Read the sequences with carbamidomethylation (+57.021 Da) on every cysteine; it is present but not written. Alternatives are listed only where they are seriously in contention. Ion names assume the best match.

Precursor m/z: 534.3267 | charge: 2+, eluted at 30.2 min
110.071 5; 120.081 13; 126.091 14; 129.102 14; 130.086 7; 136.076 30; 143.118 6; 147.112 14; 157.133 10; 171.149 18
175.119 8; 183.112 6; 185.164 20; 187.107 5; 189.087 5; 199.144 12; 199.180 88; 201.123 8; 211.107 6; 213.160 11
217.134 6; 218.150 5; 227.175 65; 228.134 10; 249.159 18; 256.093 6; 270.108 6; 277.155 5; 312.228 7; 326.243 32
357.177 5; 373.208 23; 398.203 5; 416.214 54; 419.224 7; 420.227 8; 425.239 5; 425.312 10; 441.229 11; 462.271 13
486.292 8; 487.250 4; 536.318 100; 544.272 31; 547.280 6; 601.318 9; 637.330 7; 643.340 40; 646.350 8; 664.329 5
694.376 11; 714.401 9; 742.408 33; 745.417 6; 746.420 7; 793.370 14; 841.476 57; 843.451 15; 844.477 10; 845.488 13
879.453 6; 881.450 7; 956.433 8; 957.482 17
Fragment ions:
147.112 y1 +K
416.214 y4 +PGD
487.250 y5 +A
544.272 y6 +G
643.340 y7 +V
742.408 y8 +V
841.476 y9 +V
227.175 b2 +II
326.243 b3 +V
425.312 b4 +V
129.102 y1-H2O
130.086 y1-NH3
398.203 y4-H2O
199.180 a2
171.149 int VV-CO
185.164 int IV-CO
199.144 int VV
213.160 int IV
228.134 int VGA
270.108 int PGD
312.228 int IVV
Possible sequences:
1. IIVVVGAPGDK [secure, 99%]
PTMs: none
Monoisotopic mass: 1066.6386 Da
Mass error: +0.2 ppm
Matched intensity: 52%
Observed mass: 1066.639 Da
Residues the ladder does not order: P8-D10

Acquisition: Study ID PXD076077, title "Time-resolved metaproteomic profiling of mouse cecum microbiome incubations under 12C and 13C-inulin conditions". Digested with trypsin. Tandem mass spectra were obtained on Orbitrap Fusion by means of HCD fragmentation.